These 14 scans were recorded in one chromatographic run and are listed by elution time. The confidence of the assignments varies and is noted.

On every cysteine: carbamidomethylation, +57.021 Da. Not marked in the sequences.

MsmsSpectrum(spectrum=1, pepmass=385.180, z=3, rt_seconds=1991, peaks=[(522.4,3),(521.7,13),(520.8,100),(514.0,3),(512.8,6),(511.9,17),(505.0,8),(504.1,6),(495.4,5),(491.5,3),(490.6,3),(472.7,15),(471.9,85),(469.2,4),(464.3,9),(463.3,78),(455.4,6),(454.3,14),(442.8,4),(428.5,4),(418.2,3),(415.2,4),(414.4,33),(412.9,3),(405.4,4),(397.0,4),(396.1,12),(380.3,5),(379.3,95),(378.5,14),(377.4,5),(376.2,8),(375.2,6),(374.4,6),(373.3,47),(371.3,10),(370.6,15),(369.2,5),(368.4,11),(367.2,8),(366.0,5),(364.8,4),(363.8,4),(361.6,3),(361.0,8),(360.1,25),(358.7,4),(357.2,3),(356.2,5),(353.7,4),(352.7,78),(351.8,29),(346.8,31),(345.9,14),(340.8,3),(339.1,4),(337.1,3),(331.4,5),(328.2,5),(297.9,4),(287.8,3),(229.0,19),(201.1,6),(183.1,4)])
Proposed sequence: LDS[Phospho]PSRSPSK [leaning]; else LDSPS[Phospho]RSPSK [doubtful]; else LDSPSRS[Phospho]PSK [doubtful]
Labelled peaks for the first candidate:
229.0: b2
352.7: precursor-H3PO4(3+)
379.3: precursor-H2O(3+)
396.1: b3
397.0: b3 isotope
414.4: y8-H3PO4(2+)
418.2: y4
463.3: y8(2+)
471.9: y9-H3PO4(2+)
520.8: y9(2+)

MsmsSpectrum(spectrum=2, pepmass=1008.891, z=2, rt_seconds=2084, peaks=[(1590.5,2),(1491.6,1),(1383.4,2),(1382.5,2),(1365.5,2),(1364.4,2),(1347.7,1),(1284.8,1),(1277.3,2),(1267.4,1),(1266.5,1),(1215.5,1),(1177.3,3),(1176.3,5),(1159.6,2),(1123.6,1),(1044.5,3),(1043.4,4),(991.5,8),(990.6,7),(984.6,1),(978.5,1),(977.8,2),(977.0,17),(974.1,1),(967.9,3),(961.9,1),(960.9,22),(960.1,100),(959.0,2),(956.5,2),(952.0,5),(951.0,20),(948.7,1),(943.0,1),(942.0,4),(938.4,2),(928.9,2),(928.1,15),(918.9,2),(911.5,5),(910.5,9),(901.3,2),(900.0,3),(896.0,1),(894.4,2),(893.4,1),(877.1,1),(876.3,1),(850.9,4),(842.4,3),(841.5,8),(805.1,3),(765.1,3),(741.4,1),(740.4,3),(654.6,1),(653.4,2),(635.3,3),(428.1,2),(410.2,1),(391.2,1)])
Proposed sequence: AM[Oxidation]GDEDS[Phospho]GDSDTSPKPSPK [leaning]; else AM[Oxidation]GDEDSGDS[Phospho]DTSPKPSPK [doubtful]
Labelled peaks for the first candidate:
428.1: y4
635.3: b6
653.4: y6
740.4: y7
741.4: y7 isotope
841.5: y8
842.4: y8 isotope
850.9: y17-H3PO4(2+)
876.3: b9-H3PO4
900.0: y17(2+)
938.4: y9-H2O
960.1: precursor-H3PO4(2+)
1043.4: y10
1044.5: y10 isotope
1176.3: b11
1177.3: b11 isotope
1277.3: b12
1491.6: b15-H3PO4

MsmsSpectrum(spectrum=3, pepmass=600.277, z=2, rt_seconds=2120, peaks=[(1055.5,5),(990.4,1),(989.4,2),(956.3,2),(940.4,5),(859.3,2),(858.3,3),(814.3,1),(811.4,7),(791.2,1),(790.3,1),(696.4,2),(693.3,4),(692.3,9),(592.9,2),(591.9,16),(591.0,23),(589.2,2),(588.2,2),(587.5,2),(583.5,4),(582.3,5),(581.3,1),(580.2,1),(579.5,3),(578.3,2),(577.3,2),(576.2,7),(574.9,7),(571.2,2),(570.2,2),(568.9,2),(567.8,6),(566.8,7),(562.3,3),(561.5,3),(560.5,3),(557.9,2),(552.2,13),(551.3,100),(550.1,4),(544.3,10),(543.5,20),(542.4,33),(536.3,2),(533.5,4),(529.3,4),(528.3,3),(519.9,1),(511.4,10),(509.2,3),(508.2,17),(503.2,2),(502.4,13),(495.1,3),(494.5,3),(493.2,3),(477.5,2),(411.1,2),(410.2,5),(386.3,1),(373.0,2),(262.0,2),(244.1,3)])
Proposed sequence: IPAKTT[Phospho]PS[Phospho]PK [fairly confident]; else IPAKT[Phospho]TPS[Phospho]PK [doubtful]
Mods: phosphorylation on T6 and phosphorylation on S8
Formula: C47H84N12O20P2
Bond coverage: 4 of 9
Order not fixed by the main ion series: I1-P2, A3-T5, P7-S8, P9-K10
Labelled peaks for the first candidate:
244.1: y2
493.2: b5-H2O
508.2: y4
509.2: y4 isotope
511.4: b5
551.3: precursor-H3PO4(2+)
692.3: b6 or y6-H3PO4
858.3: b8-H3PO4
859.3: b8-H3PO4 isotope
989.4: y8
990.4: y8 isotope

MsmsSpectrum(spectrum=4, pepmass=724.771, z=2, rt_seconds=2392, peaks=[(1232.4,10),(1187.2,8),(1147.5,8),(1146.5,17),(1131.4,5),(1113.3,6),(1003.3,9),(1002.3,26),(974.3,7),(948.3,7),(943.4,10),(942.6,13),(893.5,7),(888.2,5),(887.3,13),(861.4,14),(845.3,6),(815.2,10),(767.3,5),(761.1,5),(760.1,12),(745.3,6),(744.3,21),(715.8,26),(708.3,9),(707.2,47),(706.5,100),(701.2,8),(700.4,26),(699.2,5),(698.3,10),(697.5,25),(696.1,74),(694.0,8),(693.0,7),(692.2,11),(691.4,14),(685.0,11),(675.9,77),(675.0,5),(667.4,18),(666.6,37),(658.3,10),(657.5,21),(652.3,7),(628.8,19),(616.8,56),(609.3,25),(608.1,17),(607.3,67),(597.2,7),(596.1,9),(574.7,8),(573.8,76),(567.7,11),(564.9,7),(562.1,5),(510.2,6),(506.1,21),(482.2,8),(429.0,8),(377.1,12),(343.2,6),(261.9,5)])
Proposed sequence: DTTEDS[Phospho]ITEDDK [confident]
Mods: phosphorylation on S6
Formula: C53H86N13O32P
Bond coverage: 8 of 11
Order not fixed by the main ion series: D1-T2, S6-I7, D11-K12
Labelled peaks:
261.9: y2
377.1: y3
429.0: b4-H2O
506.1: y4
562.1: b5
567.7: y10-H3PO4(2+)
607.3: y5
608.1: y5 isotope
616.8: y10(2+)
675.9: precursor-H3PO4(2+)
701.2: a6
715.8: precursor-H2O(2+)
744.3: b7-H3PO4
745.3: b7-H3PO4 isotope
845.3: b8-H3PO4
887.3: y7
888.2: y7 isotope
974.3: b9-H3PO4
1002.3: y8
1003.3: y8 isotope
1113.3: y9-H2O
1131.4: y9
1187.2: b10
1232.4: y10

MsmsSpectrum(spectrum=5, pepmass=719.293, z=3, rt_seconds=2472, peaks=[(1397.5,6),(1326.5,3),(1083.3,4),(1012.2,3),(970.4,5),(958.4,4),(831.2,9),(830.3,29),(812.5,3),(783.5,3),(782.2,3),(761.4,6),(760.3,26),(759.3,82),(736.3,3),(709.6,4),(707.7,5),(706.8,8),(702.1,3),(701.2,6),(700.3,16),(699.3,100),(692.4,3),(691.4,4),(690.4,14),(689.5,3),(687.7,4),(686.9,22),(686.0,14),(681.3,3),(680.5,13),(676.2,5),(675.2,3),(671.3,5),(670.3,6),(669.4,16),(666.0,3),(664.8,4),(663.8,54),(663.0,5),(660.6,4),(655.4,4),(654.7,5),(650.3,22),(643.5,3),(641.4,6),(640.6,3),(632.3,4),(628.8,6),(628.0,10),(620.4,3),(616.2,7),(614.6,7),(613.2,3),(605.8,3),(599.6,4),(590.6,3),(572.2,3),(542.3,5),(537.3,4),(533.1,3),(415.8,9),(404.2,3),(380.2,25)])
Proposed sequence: AGEASAES[Phospho]TGAADGAAPEEGEAK [tentative]; else AGEAS[Phospho]AESTGAADGAAPEEGEAK [tentative]
Labelled peaks for the first candidate:
380.2: y7(2+)
404.2: y4
415.8: y8(2+)
537.3: y11(2+)
616.2: b7
628.0: b14(2+) or y14-H2O(2+)
650.3: b16-H3PO4(2+)
663.8: b15(2+)
686.9: precursor-H3PO4(3+)
690.4: b16-H2O(2+)
699.3: b16(2+)
759.3: y7
760.3: y7 isotope
830.3: y8
831.2: y8 isotope
958.4: y10
1012.2: b11
1083.3: b12
1326.5: b15
1397.5: b16

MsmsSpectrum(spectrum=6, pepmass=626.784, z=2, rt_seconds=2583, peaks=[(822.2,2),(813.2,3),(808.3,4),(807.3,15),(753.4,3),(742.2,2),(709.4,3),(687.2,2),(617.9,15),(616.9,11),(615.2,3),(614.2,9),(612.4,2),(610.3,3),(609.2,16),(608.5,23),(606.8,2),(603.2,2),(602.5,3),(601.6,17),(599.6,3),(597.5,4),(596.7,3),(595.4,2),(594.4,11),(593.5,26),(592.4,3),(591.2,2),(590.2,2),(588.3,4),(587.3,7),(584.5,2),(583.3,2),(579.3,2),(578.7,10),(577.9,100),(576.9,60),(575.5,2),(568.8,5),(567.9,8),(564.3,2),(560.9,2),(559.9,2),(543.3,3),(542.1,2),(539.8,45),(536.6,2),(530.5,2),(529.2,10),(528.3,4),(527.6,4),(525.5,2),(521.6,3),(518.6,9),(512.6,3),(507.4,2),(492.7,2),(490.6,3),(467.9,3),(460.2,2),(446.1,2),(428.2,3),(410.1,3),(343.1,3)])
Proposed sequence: SSPSSPS[Phospho]PTLGR [tentative]; else SSPSSPSPT[Phospho]LGR [doubtful]
Labelled peaks for the first candidate:
539.8: y10(2+)
577.9: precursor-H3PO4(2+)
617.9: precursor-H2O(2+)
807.3: b8 or y7

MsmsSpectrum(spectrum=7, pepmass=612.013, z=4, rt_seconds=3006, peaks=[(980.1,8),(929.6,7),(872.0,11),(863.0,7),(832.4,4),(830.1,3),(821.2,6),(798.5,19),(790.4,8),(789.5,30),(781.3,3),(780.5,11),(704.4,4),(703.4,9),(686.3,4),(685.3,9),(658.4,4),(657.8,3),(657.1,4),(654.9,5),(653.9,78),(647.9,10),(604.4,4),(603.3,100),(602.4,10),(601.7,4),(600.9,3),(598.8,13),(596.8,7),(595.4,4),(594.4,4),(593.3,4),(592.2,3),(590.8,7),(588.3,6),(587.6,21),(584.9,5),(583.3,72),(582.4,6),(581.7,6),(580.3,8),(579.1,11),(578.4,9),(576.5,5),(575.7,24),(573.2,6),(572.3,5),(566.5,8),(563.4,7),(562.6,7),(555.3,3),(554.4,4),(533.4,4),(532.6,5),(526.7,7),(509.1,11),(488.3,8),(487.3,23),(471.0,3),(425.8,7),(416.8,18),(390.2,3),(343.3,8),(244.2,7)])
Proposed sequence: ERDSGLEDGRES[Phospho]PSFDTPSQR [fairly confident]
Mods: phosphorylation on S12
Formula: C95H150N31O43P
Bond coverage: 7 of 20
Order not fixed by the main ion series: E1-L6, D8-S14, S19-R21
Labelled peaks:
390.2: y3
487.3: y4
588.3: y5
653.9: b17(3+)
658.4: b6
685.3: y6-H2O
703.4: y6
704.4: y6 isotope
789.5: b14-H2O(2+)
798.5: b14(2+)
830.1: y14(2+)
832.4: y7-H2O
872.0: b15(2+)
929.6: b16(2+)

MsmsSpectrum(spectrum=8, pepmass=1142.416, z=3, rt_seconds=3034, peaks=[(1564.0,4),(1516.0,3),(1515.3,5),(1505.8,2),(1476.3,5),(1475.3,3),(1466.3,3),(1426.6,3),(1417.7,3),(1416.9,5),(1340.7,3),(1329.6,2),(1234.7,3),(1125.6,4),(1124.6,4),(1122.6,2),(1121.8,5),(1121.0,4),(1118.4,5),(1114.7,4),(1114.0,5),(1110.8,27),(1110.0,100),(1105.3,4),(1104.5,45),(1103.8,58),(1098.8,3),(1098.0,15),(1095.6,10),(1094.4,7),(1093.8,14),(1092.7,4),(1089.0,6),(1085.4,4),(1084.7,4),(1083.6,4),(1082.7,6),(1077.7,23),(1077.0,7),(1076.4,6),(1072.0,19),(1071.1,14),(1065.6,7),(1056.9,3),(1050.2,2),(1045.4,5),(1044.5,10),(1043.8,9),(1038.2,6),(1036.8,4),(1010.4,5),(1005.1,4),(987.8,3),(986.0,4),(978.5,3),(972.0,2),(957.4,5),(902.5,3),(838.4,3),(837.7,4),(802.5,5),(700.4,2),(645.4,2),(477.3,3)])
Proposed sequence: TPTPLM[Oxidation]ANDS[Phospho]TETS[Phospho]EAGEEEEDHEGDSENK [doubtful]; else TPTPLM[Oxidation]ANDSTET[Phospho]S[Phospho]EAGEEEEDHEGDSENK [doubtful]; else TPTPLM[Oxidation]ANDST[Phospho]ETS[Phospho]EAGEEEEDHEGDSENK [doubtful]; else T[Phospho]PTPLM[Oxidation]ANDSTETS[Phospho]EAGEEEEDHEGDSENK [doubtful]
Labelled peaks for the first candidate:
477.3: y4
902.5: y16(2+)
957.4: b9
986.0: y17(2+)
1043.8: y28-H3PO4(3+)
1110.0: precursor-H3PO4(3+)

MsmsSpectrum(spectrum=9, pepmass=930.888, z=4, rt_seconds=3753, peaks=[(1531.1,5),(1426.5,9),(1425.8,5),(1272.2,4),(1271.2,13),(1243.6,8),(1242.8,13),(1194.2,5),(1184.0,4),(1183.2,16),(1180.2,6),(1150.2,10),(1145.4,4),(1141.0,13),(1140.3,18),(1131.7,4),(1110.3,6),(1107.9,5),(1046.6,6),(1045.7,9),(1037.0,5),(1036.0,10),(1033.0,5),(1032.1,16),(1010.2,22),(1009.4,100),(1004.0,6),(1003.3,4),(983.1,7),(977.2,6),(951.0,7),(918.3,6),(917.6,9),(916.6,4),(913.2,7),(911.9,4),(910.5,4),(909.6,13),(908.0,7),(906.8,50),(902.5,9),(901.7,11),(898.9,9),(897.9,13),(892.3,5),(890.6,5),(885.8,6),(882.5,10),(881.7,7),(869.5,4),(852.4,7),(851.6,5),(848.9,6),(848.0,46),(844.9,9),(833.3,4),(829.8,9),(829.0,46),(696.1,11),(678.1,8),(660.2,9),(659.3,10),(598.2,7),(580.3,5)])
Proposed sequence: NST[Phospho]PSEPDSGQGPPAEEEEGEEEAAKEEAEAQGVR [tentative]; else NS[Phospho]TPSEPDSGQGPPAEEEEGEEEAAKEEAEAQGVR [doubtful]; else NSTPS[Phospho]EPDSGQGPPAEEEEGEEEAAKEEAEAQGVR [doubtful]
Labelled peaks for the first candidate:
598.2: b6-H3PO4
659.3: y6
678.1: b6-H2O
696.1: b6
829.0: y23(3+)
848.0: y24(3+)
906.8: precursor-H3PO4(4+)
909.6: y26(3+)
916.6: y17(2+)
1009.4: y29(3+)
1045.7: y19(2+)
1110.3: y20(2+)
1180.2: b11
1183.2: b23-H3PO4(2+)
1194.2: y22(2+)
1242.8: y23(2+)
1271.2: y24(2+)

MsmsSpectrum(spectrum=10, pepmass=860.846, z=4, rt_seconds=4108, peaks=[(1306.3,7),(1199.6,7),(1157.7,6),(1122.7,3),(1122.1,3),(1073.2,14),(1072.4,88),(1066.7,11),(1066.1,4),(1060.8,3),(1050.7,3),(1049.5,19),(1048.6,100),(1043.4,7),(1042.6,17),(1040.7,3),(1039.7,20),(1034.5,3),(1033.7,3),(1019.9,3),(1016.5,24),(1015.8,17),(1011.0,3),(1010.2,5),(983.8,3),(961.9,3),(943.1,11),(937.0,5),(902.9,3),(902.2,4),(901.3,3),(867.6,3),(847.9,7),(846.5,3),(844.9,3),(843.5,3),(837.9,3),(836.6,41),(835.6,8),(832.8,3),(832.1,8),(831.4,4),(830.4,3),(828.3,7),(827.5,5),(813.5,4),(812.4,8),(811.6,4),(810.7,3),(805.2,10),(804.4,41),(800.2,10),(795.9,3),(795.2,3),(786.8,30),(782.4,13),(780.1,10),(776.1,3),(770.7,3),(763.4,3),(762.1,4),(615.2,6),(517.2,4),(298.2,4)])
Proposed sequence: LLAPEDVKQS[Phospho]PDEFCHSDFEDASQGS[Phospho]DTR [tentative]; else LLAPEDVKQS[Phospho]PDEFCHSDFEDASQGSDT[Phospho]R [doubtful]
Labelled peaks for the first candidate:
298.2: b3
517.2: y5-H3PO4
615.2: y5
812.4: y7-H2O
813.5: y7-H2O isotope
830.4: y7
836.6: precursor-H3PO4(4+)
901.3: y8
943.1: b24(3+)
1016.5: y9
1039.7: y27-H3PO4(3+)
1042.6: y26-H2O(3+) or y18-H3PO4(2+)
1048.6: y26(3+)
1072.4: y27(3+)

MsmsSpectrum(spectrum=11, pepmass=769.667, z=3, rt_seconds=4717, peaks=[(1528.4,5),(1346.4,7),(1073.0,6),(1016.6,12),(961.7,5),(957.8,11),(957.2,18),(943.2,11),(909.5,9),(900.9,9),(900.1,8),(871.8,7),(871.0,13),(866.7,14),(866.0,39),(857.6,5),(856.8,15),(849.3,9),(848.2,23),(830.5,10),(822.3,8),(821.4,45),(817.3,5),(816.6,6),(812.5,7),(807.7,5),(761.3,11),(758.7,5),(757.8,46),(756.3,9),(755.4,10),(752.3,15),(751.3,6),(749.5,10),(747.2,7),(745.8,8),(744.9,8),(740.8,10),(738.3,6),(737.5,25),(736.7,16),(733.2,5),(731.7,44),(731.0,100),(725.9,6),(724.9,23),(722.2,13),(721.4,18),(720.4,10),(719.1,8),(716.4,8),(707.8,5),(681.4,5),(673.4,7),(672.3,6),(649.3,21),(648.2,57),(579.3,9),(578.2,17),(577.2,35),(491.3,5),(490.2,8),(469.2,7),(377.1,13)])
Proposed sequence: GS[Phospho]PTGSS[Phospho]PNNASELSLASLTEK [tentative]; else GS[Phospho]PTGSSPNNAS[Phospho]ELSLASLTEK [doubtful]; else GSPTGS[Phospho]SPNNAS[Phospho]ELSLASLTEK [doubtful]; else GSPTGS[Phospho]S[Phospho]PNNASELSLASLTEK [doubtful]
Labelled peaks for the first candidate:
377.1: y3
469.2: b6-H3PO4
490.2: y4
577.2: y5
578.2: y5 isotope
648.2: y6
649.3: y6 isotope
681.4: b14-H3PO4(2+)
721.4: b14-H2O(2+)
724.9: b15-H3PO4(2+)
733.2: b8-H3PO4
761.3: y7
817.3: b17-H3PO4(2+)
821.4: b16-H2O(2+)
830.5: b16(2+)
848.2: y8
849.3: y8 isotope
856.8: b17-H2O(2+)
866.0: b17(2+)
871.0: y16(2+)
909.5: b18(2+)
943.2: y18(2+)
1016.6: b20(2+)
1346.4: b13
1528.4: b15-H2O

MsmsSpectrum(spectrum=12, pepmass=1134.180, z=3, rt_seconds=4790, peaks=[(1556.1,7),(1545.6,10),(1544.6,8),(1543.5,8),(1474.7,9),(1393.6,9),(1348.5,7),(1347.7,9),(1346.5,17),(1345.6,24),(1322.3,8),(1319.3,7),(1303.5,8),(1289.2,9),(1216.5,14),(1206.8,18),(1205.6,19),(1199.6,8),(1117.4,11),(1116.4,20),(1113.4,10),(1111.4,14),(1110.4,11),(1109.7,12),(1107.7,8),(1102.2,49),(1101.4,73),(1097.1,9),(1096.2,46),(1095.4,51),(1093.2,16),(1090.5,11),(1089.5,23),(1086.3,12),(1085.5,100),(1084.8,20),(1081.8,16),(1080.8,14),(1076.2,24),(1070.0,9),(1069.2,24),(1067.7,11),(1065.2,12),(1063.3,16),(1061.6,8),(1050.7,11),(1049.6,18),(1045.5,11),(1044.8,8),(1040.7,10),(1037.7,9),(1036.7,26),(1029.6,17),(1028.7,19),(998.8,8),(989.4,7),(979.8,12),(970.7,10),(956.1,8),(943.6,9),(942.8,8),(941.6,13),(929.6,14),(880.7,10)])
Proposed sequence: RDTSSNDINGGVEPTPS[Phospho]TVSTPS[Phospho]PSADLLGLR [doubtful]; else RDTSSNDINGGVEPTPSTVS[Phospho]TPS[Phospho]PSADLLGLR [doubtful]; else RDTSSNDINGGVEPTPSTVST[Phospho]PS[Phospho]PSADLLGLR [doubtful]; else RDTSSNDINGGVEPTPST[Phospho]VSTPS[Phospho]PSADLLGLR [doubtful]
Labelled peaks for the first candidate:
929.6: y17(2+)
941.6: y9
942.8: y9 isotope
1028.7: y19(2+)
1049.6: b21-H3PO4(2+)
1093.2: y20(2+)
1101.4: precursor-H3PO4(3+)
1107.7: y11-H3PO4
1205.6: y11
1206.8: y11 isotope
1216.5: b12
1345.6: b13
1346.5: b13 isotope
1393.6: y13
1474.7: y14-H2O
1543.5: b15
1544.6: b15 isotope
1556.1: y30-H2O(2+)

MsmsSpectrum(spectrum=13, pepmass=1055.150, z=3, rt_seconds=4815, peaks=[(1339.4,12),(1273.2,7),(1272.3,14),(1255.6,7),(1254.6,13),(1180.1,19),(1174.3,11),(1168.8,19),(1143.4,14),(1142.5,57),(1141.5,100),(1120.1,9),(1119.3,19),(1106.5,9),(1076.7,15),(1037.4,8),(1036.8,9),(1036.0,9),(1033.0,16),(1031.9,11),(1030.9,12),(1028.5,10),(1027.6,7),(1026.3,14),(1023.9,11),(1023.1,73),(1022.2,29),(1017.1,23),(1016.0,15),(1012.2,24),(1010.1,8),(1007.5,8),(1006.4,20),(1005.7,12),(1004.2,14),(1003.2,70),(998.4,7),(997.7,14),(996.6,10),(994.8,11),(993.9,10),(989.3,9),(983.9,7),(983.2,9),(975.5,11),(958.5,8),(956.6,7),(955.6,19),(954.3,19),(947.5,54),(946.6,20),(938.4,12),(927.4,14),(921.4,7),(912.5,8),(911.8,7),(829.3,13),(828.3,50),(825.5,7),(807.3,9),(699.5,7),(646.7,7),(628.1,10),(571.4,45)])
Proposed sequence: ATT[Phospho]PQLTDVSEDLDQQSLPSEPEEALNR [doubtful]; else ATTPQLTDVS[Phospho]EDLDQQSLPSEPEEALNR [doubtful]; else ATTPQLT[Phospho]DVSEDLDQQSLPSEPEEALNR [doubtful]; else AT[Phospho]TPQLTDVSEDLDQQSLPSEPEEALNR [doubtful]
Labelled peaks for the first candidate:
571.4: y10(2+)
628.1: y11(2+)
828.3: y7
829.3: y7 isotope
911.8: b16(2+)
946.6: b17-H2O(2+)
955.6: b17(2+)
1003.2: b18-H2O(2+)
1012.2: b18(2+)
1036.0: y18(2+)
1141.5: y10
1142.5: y10 isotope
1168.8: b21(2+)
1254.6: y11
1255.6: y11 isotope

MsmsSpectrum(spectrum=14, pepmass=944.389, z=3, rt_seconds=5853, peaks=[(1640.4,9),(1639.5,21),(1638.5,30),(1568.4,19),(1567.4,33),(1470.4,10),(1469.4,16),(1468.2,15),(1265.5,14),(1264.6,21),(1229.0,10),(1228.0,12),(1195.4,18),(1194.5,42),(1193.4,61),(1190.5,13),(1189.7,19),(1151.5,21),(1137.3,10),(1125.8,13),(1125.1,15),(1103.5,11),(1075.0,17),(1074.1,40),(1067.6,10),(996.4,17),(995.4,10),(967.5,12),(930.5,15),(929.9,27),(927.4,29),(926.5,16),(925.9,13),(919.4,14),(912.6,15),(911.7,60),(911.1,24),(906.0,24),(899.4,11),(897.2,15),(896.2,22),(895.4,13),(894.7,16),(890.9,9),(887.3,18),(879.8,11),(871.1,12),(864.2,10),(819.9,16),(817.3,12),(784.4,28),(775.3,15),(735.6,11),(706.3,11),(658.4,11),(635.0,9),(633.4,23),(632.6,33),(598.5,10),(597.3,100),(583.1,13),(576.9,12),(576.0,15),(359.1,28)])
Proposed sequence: [Gln->pyro-Glu]-QITQEDDDS[Phospho]DEEVAPENFFSLPDK [leaning]; else [Gln->pyro-Glu]-QIT[Phospho]QEDDDSDEEVAPENFFSLPDK [doubtful]
Labelled peaks for the first candidate:
359.1: y3
583.1: b5
597.3: y10(2+)
632.6: y11(2+)
706.3: y6
775.3: b13-H2O(2+)
784.4: b13(2+)
819.9: b14(2+)
911.7: precursor-H3PO4(3+)
967.5: y8
1067.6: y18(2+)
1125.1: y19(2+)
1137.3: b19(2+)
1189.7: y20(2+)
1193.4: y10
1194.5: y10 isotope
1228.0: b21-H2O(2+)
1264.6: y11
1265.5: y11 isotope
1468.2: b12
1567.4: b13
1568.4: b13 isotope
1638.5: b14
1639.5: b14 isotope

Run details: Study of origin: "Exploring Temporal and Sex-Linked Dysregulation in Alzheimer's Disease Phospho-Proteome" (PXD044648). Organism(s): Mus musculus. Global hippocampal phosphoproteome profiling of the 5XFAD familial Alzheimer's disease mouse model versus wild-type mice across three ages (three, six and nine months) with equal numbers of males and females. These runs belong to the nine-month time point. Sample conditions: material: hippocampus; time: 9 months of age; extract: TiO2-enriched phosphopeptides. Digestion protease: trypsin. Fragment spectra were generated by CID and measured on LTQ Orbitrap Elite. Fragment m/z values are accurate only to about 0.5.